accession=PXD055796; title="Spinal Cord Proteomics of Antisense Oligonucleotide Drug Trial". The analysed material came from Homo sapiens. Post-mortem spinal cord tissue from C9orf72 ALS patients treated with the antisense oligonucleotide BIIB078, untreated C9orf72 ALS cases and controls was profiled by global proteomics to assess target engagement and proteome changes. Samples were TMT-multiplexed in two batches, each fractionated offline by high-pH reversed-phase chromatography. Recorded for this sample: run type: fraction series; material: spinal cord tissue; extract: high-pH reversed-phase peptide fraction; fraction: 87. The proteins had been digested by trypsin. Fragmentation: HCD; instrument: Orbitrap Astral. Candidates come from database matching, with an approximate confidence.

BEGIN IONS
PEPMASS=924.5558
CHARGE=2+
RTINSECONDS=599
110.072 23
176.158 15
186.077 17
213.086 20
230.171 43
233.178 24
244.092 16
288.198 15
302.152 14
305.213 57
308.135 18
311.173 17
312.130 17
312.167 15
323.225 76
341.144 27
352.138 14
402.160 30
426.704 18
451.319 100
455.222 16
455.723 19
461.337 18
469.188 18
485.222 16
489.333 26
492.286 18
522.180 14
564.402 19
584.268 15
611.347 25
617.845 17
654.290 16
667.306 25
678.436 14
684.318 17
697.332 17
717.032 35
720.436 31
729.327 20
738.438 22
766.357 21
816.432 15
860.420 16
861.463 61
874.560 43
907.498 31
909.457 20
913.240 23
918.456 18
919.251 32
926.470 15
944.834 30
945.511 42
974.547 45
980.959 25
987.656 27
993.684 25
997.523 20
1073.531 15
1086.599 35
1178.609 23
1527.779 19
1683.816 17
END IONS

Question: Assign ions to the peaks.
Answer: {"451.319": "y_1", "861.463": "b_5", "305.213": "tag ion", "974.547": "b_6", "874.560": "y_5", "987.656": "y_6", "489.333": "b_2", "564.402": "y_2", "461.337": "a_2", "311.173": "internal-PVN", "678.436": "y_3"}

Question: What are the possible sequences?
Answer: (tmtpro)-ALEQDLPVNIK(tmtpro)
Match confidence: firm, 99%

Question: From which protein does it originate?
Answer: Beta-Ala-His dipeptidase (CNDP1, Q96KN2), residues 182 to 192.